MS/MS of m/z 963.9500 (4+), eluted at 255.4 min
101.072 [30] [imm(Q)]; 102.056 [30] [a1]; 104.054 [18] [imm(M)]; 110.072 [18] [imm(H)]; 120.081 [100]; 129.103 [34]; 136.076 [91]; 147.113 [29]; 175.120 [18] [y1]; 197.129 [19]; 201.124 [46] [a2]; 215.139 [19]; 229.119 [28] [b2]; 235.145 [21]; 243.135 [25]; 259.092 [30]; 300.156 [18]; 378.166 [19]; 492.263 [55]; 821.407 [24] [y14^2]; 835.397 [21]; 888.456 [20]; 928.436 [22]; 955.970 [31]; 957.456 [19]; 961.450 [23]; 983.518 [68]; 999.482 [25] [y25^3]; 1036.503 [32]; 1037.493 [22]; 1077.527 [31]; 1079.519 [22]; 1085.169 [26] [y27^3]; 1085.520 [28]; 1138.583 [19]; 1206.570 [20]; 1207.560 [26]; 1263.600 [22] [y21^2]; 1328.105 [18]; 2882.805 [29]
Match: EVEELEQLTQQLMQDMEHPQRQN(+0.98)VAVNELC(+57.02)GR (prob. 20%); or EVEELEQLTQQLMQDMEHPQRQNVAVN(+0.98)ELC(+57.02)GR (prob. 10%); or EVEELEQLTQQLMQDMEHPQRQ(+0.98)NVAVNELC(+57.02)GR (prob. 10%); or EVEELEQLTQQLMQDMEHPQ(+0.98)RQNVAVNELC(+57.02)GR (prob. 10%)
Positional isomers that this scan does not fully resolve.

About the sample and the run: The sample analysed here came from Homo sapiens. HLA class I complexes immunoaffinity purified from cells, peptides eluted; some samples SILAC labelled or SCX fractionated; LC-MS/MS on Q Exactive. Conditions of this sample: material: cells; extract: HLA class I bound peptides (immunoprecipitation); fraction: SCX fraction 2. Note that fragmentation was by HCD.